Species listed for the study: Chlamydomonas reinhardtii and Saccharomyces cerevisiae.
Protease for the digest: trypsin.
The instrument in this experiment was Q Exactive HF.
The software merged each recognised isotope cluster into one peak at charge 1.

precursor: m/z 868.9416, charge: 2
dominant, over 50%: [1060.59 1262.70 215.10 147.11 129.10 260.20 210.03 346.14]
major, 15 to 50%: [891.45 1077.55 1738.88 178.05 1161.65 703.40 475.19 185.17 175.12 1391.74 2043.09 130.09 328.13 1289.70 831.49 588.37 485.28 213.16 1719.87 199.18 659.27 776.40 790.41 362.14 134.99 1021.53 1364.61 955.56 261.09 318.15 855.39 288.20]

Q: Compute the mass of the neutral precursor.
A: Using (m/z − 1.00728) × 2, the mass is 1735.869 Da.

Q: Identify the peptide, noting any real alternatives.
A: (ac)-ATMETTTQKDTNILK
Confidence: firm

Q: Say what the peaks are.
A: y1-H2O at 129.10 | y1-NH3 at 130.09 | y1 at 147.11 | b2 at 215.10 | y2 at 260.20 | int ME at 261.09 | a3 at 318.15 | b3-H2O at 328.13 | b3 at 346.14 | int TME at 362.14 | b4 at 475.19 | y5 at 588.37 | b6-H2O at 659.27 | y6 at 703.40 | y7 at 831.49 | y9 at 1060.59 | y10 at 1161.65 | y11 at 1262.70 | b12 at 1364.61 | y12 at 1391.74

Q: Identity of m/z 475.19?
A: m/z 475.19 is assigned as b4, that is, the first 4 residues (ATME), charge 1+.

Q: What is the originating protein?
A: NAP1-binding protein 2 (NBP2, Q12163, Saccharomyces cerevisiae), residues 2 to 16.